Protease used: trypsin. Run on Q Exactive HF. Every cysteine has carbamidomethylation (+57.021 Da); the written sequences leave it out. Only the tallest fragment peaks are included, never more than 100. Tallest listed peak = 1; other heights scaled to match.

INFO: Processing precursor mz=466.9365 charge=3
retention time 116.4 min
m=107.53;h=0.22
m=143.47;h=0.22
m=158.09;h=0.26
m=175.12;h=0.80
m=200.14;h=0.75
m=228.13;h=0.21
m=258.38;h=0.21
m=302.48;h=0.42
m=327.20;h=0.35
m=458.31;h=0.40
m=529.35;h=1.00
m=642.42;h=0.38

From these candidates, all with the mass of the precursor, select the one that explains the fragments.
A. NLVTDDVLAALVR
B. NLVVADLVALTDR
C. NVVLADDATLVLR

Option A: NLVTDDVLAALVR.

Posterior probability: 99%
Ions assigned: 158.09 = y(1)-NH3+; 175.12 = y(1)+; 200.14 = a(2)+; 228.13 = b(2)+; 327.20 = b(3)+; 458.31 = y(4)+; 529.35 = y(5)+; 642.42 = y(6)+